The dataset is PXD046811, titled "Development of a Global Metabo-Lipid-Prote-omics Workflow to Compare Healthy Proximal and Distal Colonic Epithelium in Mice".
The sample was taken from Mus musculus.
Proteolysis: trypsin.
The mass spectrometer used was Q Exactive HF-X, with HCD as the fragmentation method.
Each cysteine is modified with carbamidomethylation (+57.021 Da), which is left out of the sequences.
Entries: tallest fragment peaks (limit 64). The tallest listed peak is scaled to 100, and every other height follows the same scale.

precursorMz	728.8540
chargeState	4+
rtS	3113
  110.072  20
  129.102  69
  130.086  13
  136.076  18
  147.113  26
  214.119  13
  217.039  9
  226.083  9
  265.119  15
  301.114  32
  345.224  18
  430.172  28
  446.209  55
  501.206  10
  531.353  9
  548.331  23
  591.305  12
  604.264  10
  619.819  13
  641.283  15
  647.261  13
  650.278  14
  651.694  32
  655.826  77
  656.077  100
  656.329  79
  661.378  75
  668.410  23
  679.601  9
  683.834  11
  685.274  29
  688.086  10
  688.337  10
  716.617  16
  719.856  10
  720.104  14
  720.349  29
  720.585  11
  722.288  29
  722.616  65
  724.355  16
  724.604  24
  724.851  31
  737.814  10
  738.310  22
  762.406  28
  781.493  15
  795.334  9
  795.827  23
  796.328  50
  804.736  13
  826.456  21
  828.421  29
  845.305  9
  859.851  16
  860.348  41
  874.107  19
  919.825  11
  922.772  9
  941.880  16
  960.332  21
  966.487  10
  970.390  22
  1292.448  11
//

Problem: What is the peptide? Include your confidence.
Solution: YEHANDDDTSLKSDPEGEKIHTGLLK - 99%

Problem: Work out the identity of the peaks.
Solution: 147.113 [y1], 531.353 [y5], 668.410 [y6], 781.493 [y7], 548.331 [y10++], 661.378 [y12++], 762.406 [y14++], 826.456 [y15++], 651.694 [y18+++], 804.736 [y22+++], 828.421 [y23+++], 874.107 [y24+++], 655.826 [y24++++], 688.086 [y25++++], 430.172 [b3], 501.206 [b4], 845.305 [b7], 960.332 [b8], 796.328 [b14++], 922.772 [b25+++], 129.102 [y1-H2O], 130.086 [y1-NH3], 265.119 [a2], 724.355 [prec-H2O++++], 724.604 [prec-NH3++++], 301.114 [internal AND], 110.072 [imm. H], 136.076 [imm. Y], 656.077 [y24++++ isotope], 656.329 [y24++++ 2nd isotope], 688.337 [y25++++ isotope], 724.851 [prec-NH3++++ isotope]